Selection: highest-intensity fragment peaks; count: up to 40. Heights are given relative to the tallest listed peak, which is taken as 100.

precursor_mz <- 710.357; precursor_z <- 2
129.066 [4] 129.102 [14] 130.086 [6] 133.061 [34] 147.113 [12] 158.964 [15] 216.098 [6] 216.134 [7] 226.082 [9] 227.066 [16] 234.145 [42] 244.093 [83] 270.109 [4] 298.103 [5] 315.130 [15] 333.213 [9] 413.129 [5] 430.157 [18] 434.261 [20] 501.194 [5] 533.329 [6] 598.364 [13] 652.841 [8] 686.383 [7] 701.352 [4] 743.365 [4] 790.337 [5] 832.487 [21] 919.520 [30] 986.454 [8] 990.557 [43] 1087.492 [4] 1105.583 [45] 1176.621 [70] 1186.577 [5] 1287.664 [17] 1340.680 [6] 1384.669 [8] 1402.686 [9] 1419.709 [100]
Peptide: DQADASGNKVTVSK - 99%
Formula: C57H98N18O24 | Theoretical neutral mass: 1418.7001 Da | Intensity explained: 85% | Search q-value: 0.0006 | Cleavage: one end was not made by the enzyme
Identified fragments: y1 at 147.113; y2 at 234.145; y3 at 333.213; y4 at 434.261; y5 at 533.329; y8 at 832.487; y9 at 919.520; y10 at 990.557; y11 at 1105.583; y12 at 1176.621; y13²⁺ at 652.841; b2 at 244.093; b3 at 315.130; b4 at 430.157; b5 at 501.194; b10 at 986.454; b11 at 1087.492; b12 at 1186.577; y1-H2O at 129.102; y1-NH3 at 130.086; y2-H2O at 216.134; y13-NH3 at 1287.664; b2-H2O at 226.082; b2-NH3 at 227.066; b3-NH3 at 298.103; b4-NH3 at 413.129; a2 at 216.098; p-H2O²⁺ at 701.352; p at 1419.709

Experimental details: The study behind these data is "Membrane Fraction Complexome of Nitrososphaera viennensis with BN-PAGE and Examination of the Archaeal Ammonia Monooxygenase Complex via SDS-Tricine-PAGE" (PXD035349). Sample species: Nitrososphaera viennensis EN76. Sample details: strain: EN76; material: membrane fraction; medium: freshwater medium with ammonium chloride and pyruvate; setting: continuous bioreactor culture; extract: n-dodecyl-beta-D-maltoside solubilised membrane proteins, gel bands. Cleavage enzyme: trypsin. The instrument in this experiment was Q Exactive HF. Charge deconvolution was applied to those fragments whose charge was readable.